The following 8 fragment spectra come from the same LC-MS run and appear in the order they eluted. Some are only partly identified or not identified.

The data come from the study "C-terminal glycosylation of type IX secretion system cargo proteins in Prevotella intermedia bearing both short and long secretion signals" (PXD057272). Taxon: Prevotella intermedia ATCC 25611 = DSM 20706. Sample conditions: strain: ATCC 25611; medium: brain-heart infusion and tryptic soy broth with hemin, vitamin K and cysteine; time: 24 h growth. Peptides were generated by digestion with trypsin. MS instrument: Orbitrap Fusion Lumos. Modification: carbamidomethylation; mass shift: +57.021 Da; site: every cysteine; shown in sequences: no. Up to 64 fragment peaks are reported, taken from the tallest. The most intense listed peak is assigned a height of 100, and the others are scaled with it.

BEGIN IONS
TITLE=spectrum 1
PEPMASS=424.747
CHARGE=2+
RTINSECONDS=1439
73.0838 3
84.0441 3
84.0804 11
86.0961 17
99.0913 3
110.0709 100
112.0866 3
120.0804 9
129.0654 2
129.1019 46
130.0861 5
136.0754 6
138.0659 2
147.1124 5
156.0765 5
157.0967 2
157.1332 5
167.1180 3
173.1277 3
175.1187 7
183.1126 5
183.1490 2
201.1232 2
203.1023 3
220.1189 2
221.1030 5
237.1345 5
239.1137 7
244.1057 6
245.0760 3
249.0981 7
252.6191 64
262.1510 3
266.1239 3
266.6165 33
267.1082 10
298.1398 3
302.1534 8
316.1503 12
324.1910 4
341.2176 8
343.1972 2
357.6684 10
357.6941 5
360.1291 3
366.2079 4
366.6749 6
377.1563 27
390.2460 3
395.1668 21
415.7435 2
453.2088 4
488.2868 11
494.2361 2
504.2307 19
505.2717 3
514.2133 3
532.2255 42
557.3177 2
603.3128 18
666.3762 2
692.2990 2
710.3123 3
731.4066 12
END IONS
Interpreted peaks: none
Call: not identified

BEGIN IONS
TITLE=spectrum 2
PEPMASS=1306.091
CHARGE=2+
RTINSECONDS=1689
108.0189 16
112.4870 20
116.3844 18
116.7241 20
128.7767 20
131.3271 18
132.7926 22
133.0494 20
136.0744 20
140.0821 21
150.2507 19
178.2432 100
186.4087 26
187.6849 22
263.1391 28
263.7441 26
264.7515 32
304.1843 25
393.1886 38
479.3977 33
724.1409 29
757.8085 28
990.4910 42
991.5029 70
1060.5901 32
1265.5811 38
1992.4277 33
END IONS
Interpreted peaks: none
Call: no reliable match

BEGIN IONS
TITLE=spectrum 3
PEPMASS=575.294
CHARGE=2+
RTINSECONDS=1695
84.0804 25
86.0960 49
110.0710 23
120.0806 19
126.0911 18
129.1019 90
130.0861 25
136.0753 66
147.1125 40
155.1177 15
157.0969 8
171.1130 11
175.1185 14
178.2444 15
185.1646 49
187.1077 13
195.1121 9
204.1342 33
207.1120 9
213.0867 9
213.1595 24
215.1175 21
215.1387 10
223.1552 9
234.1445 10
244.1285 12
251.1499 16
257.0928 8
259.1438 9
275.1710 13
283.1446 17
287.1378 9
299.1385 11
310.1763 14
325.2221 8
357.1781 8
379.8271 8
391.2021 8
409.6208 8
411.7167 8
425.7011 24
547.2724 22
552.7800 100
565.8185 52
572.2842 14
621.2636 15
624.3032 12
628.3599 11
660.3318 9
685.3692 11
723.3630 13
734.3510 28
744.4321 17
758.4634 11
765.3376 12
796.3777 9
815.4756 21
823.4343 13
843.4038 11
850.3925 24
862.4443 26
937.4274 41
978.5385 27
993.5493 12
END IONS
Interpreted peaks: none
Call: unassigned

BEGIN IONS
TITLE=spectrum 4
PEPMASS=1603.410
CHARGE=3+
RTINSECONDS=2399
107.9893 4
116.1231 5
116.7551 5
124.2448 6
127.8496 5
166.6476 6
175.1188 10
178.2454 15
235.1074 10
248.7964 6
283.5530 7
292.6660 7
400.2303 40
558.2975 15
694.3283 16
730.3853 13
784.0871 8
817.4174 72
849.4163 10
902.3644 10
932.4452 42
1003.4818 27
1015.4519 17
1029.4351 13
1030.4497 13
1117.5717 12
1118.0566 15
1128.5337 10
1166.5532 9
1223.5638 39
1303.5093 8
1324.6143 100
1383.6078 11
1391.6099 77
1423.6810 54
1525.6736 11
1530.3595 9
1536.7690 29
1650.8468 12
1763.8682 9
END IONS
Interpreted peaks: none
Call: unassigned

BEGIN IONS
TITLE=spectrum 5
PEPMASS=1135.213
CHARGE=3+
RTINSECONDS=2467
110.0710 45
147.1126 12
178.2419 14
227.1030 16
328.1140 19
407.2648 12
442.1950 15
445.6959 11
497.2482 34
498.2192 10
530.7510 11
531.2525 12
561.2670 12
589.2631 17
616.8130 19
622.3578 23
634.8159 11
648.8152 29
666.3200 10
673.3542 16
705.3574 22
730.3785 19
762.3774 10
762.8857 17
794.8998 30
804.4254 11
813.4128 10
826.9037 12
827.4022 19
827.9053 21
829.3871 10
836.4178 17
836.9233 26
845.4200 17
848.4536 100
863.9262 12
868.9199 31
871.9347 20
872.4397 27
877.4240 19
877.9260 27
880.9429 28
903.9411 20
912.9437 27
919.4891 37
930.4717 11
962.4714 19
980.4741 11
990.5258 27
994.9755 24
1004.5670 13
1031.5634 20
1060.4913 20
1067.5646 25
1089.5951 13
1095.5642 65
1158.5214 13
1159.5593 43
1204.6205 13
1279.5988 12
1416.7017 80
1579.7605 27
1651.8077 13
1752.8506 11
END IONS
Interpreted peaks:
| m/z | ion |
|---|---|
| 147.1126 | y1 +K |
| 407.2648 | y3 +FI |
| 622.3578 | y5 +SQ |
| 848.4536 | y7 +PE |
| 919.4891 | y8 +A |
| 990.5258 | y9 +A |
| 1089.5951 | y10 +V |
| 1204.6205 | y11 +D |
| 1416.7017 | y13 +PD |
| 1579.7605 | y14 +Y |
| 497.2482 | b4 |
| 445.6959 | b7++ +M[Oxidation]VM[Oxidation] |
| 1060.4913 | b9 +VA |
| 530.7510 | b9++ |
| 1159.5593 | b10 +V |
| 648.8152 | b11++ +H |
| 705.3574 | b12++ +L |
| 762.3774 | b13++ +N |
| 826.9037 | b14++ +E |
| 877.4240 | b15++ +T |
| 912.9437 | b16++ +A |
| 1095.5642 | b10-CH4SO |
| 1279.5988 | b11-NH3 |
| 868.9199 | b15-NH3++ |
| 903.9411 | b16-H2O++ |
| 227.1030 | int. PE |
| 328.1140 | int. PDD |
| 442.1950 | int. PESQ |
| 498.2192 | int. PDDVA |
| 589.2631 | int. PESQF |
| 110.0710 | imm. H |
| 531.2525 | b9++ isotope |
| 762.8857 | b13++ isotope |
| 827.4022 | b14++ isotope |
| 827.9053 | b14++ 2nd isotope |
| 877.9260 | b15++ isotope |
Call: RQPDM[Oxidation]VM[Oxidation]VAVHLNETAYPDDVAAPESQFIK [firm, 99%]
Calculated mass: 3402.6224 Da; Order taken from the database: R1-D4, M5-M7, V8-A9, P18-D19, P24-E25, S26-Q27, F28-I29

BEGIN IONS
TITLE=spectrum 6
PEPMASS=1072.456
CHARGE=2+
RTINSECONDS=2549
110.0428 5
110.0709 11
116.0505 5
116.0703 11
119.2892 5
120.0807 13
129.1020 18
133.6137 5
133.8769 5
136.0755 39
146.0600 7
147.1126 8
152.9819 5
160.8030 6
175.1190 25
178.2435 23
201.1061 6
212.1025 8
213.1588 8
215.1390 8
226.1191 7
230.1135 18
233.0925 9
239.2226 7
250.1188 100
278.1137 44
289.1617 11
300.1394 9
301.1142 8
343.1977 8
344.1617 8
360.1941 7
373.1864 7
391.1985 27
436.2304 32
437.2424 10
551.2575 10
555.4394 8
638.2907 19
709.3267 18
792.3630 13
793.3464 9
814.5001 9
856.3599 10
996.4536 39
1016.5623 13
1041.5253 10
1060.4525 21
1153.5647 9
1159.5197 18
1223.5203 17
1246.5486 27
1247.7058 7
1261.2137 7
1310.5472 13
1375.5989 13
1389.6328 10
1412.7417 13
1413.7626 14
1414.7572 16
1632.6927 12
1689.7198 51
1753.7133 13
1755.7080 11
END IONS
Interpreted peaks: none
Call: no confident match

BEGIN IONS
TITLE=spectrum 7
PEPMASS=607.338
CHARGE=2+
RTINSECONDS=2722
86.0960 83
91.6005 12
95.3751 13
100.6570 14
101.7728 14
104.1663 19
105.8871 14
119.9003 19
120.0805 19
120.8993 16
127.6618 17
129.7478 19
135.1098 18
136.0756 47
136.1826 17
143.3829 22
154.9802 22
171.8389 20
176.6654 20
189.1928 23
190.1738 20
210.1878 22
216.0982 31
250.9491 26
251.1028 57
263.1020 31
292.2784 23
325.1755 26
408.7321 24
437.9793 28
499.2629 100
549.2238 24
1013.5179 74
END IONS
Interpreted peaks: none
Call: unidentified

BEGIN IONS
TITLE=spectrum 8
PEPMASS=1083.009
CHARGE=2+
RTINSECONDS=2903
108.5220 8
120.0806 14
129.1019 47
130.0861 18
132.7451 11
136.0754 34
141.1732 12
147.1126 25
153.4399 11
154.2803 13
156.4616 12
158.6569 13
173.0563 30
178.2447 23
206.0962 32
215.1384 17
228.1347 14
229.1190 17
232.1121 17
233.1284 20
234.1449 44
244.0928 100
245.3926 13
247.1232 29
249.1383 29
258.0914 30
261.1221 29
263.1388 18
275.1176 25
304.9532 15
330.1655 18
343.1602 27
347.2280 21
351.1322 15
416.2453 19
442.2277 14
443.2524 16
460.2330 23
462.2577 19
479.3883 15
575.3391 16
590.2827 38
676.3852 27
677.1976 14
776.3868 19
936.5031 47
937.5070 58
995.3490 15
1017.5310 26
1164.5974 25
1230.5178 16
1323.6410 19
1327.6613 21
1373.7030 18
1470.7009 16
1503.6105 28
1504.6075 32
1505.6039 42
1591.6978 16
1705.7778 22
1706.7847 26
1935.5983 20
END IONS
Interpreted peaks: none
Call: unassigned